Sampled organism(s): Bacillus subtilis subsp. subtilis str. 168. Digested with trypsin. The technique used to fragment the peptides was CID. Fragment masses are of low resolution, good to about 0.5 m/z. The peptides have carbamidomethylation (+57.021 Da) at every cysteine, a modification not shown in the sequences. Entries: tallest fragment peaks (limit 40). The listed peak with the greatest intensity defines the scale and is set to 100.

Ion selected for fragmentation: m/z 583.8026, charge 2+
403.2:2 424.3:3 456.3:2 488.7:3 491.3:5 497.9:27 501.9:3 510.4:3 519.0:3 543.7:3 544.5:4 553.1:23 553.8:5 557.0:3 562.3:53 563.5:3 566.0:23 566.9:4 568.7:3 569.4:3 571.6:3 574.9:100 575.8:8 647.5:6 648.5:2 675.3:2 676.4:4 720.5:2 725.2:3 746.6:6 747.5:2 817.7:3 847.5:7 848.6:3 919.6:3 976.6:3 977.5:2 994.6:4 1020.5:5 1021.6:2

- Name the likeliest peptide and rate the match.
  (carb)-EFTVRWGTK
How sure: 0.85
Alternative assignments: -

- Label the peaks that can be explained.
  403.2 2 b3-H2O
424.3 3 y7++
456.3 2 n/a
488.7 3 n/a
491.3 5 y4
497.9 27 y8++
501.9 3 n/a
510.4 3 n/a
519.0 3 n/a
543.7 3 n/a
544.5 4 n/a
553.1 23 n/a
553.8 5 n/a
557.0 3 n/a
562.3 53 n/a
563.5 3 n/a
566.0 23 n/a
566.9 4 n/a
568.7 3 n/a
569.4 3 n/a
571.6 3 n/a
574.9 100 prec-H2O++
575.8 8 n/a
647.5 6 y5
648.5 2 y5 M+1
675.3 2 n/a
676.4 4 b5
720.5 2 n/a
725.2 3 n/a
746.6 6 y6
747.5 2 y6 M+1
817.7 3 n/a
847.5 7 y7
848.6 3 y7 M+1
919.6 3 b7
976.6 3 y8-H2O
977.5 2 n/a
994.6 4 y8
1020.5 5 b8
1021.6 2 b8 M+1

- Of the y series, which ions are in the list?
  y4, y5, y6, y7 and y8.

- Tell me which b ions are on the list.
  b5, b7 and b8.